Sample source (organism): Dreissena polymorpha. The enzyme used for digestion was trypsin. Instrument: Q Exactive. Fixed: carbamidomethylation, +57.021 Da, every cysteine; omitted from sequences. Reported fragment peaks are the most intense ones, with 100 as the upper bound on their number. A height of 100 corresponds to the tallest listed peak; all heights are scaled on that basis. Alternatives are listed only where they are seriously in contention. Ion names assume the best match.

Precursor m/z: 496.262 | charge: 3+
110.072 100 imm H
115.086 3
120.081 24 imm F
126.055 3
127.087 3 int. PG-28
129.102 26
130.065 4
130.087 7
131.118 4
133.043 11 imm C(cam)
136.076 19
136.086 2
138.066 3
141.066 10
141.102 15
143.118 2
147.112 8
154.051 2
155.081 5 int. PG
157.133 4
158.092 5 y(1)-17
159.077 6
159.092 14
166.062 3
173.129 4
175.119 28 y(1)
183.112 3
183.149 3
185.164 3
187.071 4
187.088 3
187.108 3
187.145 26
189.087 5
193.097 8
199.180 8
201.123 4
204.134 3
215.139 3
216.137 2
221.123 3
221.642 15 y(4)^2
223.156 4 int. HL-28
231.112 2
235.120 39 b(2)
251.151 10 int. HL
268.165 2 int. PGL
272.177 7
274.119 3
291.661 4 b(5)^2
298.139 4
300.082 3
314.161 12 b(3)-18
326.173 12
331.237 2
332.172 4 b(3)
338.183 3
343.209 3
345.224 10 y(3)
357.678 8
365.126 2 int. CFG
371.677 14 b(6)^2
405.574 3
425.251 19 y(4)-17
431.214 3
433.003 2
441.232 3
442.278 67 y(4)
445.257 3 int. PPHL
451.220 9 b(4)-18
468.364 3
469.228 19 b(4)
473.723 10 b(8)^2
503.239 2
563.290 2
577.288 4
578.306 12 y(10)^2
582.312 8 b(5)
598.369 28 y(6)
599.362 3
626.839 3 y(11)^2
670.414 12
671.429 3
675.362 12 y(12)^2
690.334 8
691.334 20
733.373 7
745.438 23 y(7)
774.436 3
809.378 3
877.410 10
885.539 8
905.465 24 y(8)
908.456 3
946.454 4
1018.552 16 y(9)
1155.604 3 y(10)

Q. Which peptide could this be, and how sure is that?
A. HPPHLCFGVPGLR (firm, 99%)

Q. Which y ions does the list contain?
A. y1, y3, y4, y6, y7, y8, y9, y10, y11 and y12.

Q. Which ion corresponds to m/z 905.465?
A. m/z 905.465 = y(8); the last 8 residues (CFGVPGLR), charge 1+.

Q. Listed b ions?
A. b2, b3, b4, b5, b6 and b8.